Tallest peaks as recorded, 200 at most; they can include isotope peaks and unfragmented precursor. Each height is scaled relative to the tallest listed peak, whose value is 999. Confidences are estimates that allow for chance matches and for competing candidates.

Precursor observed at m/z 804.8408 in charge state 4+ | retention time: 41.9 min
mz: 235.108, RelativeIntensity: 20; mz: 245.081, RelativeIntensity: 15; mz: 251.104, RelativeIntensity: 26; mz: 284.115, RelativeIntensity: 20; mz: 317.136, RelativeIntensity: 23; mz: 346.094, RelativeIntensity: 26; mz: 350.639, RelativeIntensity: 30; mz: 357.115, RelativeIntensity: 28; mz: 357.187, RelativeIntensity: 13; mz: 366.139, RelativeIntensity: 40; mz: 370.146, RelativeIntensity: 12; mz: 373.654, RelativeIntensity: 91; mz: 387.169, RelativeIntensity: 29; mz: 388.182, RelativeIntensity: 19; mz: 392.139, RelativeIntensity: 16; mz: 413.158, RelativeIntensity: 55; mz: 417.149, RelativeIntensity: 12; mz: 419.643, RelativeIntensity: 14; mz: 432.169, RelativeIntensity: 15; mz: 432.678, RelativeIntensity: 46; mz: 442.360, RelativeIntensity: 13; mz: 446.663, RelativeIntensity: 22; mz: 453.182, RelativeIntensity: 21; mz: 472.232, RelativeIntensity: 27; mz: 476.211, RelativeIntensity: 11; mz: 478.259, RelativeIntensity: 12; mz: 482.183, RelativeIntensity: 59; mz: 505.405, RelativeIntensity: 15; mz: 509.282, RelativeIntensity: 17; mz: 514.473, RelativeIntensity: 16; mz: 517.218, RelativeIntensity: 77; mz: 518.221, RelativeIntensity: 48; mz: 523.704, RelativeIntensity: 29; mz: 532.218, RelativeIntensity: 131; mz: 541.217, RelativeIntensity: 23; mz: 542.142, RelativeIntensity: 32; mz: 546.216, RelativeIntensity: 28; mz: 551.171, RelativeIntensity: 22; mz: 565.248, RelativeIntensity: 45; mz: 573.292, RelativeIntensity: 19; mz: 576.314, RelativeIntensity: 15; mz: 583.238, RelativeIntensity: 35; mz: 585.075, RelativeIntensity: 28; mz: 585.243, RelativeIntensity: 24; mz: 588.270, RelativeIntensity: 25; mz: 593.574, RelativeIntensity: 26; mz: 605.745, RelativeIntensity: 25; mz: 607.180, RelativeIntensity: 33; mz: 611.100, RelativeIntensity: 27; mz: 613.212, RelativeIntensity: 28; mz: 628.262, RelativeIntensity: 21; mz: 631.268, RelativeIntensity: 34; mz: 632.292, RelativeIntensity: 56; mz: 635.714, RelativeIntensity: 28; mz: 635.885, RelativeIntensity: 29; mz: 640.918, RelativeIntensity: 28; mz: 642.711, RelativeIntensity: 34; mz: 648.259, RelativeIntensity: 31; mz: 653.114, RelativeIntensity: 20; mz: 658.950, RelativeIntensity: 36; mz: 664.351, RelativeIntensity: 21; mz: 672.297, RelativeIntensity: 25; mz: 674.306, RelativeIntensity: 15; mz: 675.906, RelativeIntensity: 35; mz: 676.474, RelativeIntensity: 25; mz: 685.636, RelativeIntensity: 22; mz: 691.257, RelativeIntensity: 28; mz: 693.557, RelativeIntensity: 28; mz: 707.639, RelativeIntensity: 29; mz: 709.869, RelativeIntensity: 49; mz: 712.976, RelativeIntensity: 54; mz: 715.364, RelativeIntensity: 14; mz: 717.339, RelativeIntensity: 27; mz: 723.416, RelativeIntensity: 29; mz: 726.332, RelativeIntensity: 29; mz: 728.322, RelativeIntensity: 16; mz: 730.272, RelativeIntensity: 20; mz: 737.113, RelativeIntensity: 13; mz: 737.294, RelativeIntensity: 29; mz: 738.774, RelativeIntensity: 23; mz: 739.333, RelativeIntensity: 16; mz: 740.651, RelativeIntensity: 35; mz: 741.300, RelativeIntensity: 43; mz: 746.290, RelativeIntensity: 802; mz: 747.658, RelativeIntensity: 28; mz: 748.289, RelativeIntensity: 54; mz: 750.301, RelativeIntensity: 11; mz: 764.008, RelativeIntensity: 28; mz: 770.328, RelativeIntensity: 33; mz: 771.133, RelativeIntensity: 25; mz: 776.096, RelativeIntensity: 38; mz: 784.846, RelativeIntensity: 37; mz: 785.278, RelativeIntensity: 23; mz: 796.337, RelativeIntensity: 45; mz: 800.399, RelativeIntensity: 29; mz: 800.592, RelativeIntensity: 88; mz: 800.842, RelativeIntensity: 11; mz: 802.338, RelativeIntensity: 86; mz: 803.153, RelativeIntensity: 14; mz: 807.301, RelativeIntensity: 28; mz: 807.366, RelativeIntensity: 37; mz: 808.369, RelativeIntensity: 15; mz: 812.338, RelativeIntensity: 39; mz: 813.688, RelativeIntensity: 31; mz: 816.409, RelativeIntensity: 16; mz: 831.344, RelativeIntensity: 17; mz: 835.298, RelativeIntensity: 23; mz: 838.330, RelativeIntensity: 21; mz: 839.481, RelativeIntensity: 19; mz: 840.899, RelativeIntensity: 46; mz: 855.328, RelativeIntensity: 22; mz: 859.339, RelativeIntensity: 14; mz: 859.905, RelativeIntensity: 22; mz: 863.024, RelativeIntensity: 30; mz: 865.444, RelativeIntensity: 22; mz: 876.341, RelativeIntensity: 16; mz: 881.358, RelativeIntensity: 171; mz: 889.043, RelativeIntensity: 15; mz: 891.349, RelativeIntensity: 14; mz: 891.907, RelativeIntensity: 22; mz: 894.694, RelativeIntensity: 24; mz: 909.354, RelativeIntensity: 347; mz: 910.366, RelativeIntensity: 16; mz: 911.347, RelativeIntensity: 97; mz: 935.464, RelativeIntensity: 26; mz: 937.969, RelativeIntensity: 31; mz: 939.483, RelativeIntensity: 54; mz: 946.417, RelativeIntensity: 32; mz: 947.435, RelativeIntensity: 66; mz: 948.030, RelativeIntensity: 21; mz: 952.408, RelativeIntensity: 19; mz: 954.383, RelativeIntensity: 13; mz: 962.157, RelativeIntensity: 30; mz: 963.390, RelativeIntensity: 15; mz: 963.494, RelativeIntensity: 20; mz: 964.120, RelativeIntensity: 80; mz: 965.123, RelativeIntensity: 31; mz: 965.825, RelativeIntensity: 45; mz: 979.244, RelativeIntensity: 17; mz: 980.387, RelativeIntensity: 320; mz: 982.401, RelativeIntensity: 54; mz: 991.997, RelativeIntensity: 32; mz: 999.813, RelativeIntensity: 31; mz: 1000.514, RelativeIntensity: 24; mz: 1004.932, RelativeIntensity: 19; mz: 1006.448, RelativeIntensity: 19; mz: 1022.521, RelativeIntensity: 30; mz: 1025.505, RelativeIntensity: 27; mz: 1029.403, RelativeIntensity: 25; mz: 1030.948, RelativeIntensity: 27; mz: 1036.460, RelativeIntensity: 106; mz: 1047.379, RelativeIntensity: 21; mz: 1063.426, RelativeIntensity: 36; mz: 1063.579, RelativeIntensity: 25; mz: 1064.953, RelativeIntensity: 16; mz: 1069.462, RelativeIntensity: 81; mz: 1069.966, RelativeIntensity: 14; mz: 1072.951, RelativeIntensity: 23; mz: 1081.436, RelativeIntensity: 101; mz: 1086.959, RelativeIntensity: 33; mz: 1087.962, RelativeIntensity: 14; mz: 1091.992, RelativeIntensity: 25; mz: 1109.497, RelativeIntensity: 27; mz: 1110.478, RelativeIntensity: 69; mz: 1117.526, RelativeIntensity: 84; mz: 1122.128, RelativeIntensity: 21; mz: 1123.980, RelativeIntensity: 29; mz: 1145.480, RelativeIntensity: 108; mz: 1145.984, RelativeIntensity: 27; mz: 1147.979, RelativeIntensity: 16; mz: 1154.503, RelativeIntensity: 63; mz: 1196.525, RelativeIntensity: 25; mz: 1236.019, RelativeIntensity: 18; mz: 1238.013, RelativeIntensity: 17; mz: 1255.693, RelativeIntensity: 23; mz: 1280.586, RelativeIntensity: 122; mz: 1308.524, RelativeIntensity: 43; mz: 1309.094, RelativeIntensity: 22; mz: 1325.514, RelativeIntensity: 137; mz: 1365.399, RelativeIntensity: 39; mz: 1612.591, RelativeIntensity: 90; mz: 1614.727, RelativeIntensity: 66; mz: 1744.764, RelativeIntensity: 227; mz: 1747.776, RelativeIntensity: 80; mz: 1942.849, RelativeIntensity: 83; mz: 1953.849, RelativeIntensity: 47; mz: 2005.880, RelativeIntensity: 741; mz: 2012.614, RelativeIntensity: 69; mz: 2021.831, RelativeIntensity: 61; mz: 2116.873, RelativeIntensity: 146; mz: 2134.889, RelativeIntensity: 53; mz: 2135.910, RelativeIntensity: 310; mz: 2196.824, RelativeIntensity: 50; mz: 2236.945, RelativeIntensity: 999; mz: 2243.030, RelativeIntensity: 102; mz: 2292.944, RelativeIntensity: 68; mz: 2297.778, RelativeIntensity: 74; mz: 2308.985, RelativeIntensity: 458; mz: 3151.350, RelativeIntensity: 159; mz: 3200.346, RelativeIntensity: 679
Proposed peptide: C[+57.0215]RAENDYATEDFMM[+15.9949]WYVAEQREEEK
Assignment confidence: 85%
Could also be: other (prob. 15%)
Modified residues: carbamidomethylation on C1 and oxidation on M14 | Formula: C136H198N36O49S3 | Calculated monoisotopic mass: 3215.3271 Da | Precursor error: +2.2 ppm | Bonds covered: 13 of 24 | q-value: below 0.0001 | From protein: Ferritin (SAMN05444388_109126, A0A1M5S586) | Order not shown by the fragments: C1-R2, M14-A18, E19-K25
Matched peaks: 947.435 = y7 | 807.366 = y12(2+) | 1744.764 = y13 | 946.417 = y14(2+) | 2135.910 = y16 | 2236.945 = y17 | 1154.503 = y18(2+) | 1236.019 = y19(2+) | 317.136 = b2 | 388.182 = b3 | 517.218 = b4 | 631.268 = b5 | 746.290 = b6 | 373.654 = b6(2+) | 909.354 = b7 | 980.387 = b8 | 1081.436 = b9 | 541.217 = b9(2+) | 605.745 = b10(2+) | 1325.514 = b11 | 800.399 = y6-H2O | 632.292 = y10-NH3(2+) | 1110.478 = y17-NH3(2+) | 1145.480 = y18-H2O(2+) | 891.349 = b7-H2O | 446.663 = b7-NH3(2+) | 482.183 = b8-NH3(2+) | 1063.426 = b9-H2O | 532.218 = b9-H2O(2+) | 881.358 = a7 | 800.592 = prec-NH3(4+) | 235.108 = YA internal | 357.187 = RAE internal | 518.221 = b4+i | 800.842 = prec-NH3(4+)+i | 1145.984 = y18-H2O(2+)+i

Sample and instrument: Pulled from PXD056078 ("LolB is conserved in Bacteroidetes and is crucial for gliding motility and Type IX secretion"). The sample is from Flavobacterium johnsoniae. Enzyme: trypsin. Note that the instrument was timsTOF Pro.